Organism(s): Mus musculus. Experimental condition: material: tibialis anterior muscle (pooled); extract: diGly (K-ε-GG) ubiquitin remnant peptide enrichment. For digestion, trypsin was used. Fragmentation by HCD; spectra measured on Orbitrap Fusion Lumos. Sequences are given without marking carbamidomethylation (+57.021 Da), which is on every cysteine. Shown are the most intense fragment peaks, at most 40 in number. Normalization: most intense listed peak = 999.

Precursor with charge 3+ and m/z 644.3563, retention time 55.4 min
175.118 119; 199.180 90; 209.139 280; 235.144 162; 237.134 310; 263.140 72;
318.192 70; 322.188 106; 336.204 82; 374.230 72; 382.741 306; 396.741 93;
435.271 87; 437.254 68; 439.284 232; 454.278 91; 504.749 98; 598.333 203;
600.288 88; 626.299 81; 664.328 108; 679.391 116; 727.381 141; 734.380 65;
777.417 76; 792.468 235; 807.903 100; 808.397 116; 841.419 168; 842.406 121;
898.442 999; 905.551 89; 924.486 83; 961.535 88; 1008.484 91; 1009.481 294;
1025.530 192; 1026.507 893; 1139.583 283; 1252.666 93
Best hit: HVVTK[GG]LIQGNEYLFR
Confidence: 99%
Other candidates: none
PTMs: a diglycine remnant of ubiquitin on K5
Molecular formula: C88H139N25O24
Mass error: +2.4 ppm
Intensity explained: 70%
Bond coverage: 13 of 14
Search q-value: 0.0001
Residues whose order the peaks leave open: H1-V2
Peak labels:
mz,ion
175.118,y1
209.139,a2
237.134,b2
318.192,b3-18
322.188,y2
336.204,b3
396.741,b6^2
435.271,y3
437.254,b4
504.749,y8-18^2
598.333,y4
679.391,b5
727.381,y5
792.468,b6
841.419,y6
898.442,y7
905.551,b7
1008.484,y8-18
1009.481,y8-17
1026.507,y8
1139.583,y9
1252.666,y10